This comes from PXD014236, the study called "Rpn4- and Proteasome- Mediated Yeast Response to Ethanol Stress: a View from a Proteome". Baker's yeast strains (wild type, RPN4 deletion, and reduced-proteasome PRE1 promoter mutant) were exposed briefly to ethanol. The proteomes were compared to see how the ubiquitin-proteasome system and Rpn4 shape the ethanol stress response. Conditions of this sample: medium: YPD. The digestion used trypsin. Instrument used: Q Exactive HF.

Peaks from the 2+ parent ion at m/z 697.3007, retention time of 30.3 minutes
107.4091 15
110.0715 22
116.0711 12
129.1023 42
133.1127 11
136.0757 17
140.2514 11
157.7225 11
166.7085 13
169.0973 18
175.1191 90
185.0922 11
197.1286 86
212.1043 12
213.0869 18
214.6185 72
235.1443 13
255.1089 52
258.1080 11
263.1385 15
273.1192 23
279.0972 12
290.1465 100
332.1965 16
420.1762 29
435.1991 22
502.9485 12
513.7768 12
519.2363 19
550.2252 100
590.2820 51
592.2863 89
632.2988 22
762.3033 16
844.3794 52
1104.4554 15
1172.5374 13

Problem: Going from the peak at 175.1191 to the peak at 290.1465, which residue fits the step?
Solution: The observed gap, 115.0274, agrees with the residue mass of aspartate (D), 115.0269.

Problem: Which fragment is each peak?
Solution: 175.1191 -> y1 | 290.1465 -> y2 | 632.2988 -> y5 | 844.3794 -> y7 | 435.1991 -> b3 | 550.2252 -> b4 | 762.3033 -> b6 | 1104.4554 -> b9 | 273.1192 -> y2-NH3 | 255.1089 -> b2-NH3 | 185.0922 -> DP-CO internal | 213.0869 -> DP internal | 279.0972 -> YD internal | 136.0757 -> imm Y

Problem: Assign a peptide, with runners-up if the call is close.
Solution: DRYDPDQVDDR - confident, 99%

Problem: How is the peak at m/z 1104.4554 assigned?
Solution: The ion b9 accounts for m/z 1104.4554: the first 9 residues (DRYDPDQVD), charge 1+.

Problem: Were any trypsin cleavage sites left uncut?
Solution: Missed after R2; count 1.